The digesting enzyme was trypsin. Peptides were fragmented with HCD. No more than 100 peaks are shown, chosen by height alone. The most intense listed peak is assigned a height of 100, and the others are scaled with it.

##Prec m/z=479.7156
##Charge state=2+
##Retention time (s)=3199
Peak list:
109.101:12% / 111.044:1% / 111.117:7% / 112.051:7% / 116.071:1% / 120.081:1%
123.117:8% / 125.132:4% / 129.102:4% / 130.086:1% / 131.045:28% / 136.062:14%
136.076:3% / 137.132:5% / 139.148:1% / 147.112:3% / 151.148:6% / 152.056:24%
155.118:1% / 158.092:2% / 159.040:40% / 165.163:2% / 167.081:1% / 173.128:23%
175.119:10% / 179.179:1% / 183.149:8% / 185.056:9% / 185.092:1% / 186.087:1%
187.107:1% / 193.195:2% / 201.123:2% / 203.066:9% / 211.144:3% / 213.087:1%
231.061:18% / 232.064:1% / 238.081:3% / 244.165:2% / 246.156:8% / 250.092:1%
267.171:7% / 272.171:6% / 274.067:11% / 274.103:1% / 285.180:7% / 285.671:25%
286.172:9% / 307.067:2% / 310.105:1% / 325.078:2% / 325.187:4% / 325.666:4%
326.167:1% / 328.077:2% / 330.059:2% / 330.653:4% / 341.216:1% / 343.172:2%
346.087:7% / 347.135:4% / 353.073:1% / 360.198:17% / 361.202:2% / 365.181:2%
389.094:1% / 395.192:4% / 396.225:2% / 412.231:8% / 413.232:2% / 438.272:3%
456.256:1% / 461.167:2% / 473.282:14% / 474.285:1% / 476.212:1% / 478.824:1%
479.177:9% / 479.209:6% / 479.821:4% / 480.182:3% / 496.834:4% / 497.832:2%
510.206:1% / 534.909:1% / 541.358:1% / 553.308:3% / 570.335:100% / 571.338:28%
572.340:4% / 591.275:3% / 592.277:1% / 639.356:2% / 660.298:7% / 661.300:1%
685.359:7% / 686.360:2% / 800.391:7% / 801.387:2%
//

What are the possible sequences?
#1 (carb)-DDDPLNAR [0.99]

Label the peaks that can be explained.
131.045 (a1) | 158.092 (y1-17) | 159.040 (b1) | 175.119 (y1) | 183.149 (int. PL-28) | 185.092 (int. DP-28) | 186.087 (int. NA) | 203.066 (int. DD-28) | 211.144 (int. PL) | 213.087 (int. DP) | 231.061 (int. DD) | 232.064 (int. DD M+1) | 246.156 (y2) | 274.067 (b2) | 285.671 (y5(2+)) | 286.172 (y5(2+) M+1) | 325.187 (int. PLN) | 343.172 (y3-17) | 360.198 (y3) | 361.202 (y3 M+1) | 389.094 (b3) | 396.225 (int. PLNA) | 456.256 (y4-17) | 473.282 (y4) | 474.285 (y4 M+1) | 553.308 (y5-17) | 570.335 (y5) | 571.338 (y5 M+1) | 572.340 (y5 M+2) | 685.359 (y6) | 686.360 (y6 M+1) | 800.391 (y7) | 801.387 (y7 M+1)

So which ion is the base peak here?
That's y5 at m/z 570.335, in other words the last 5 residues (PLNAR), charge 1+.

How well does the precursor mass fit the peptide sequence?
theoretical_mz=479.7149; error=+1.5 ppm.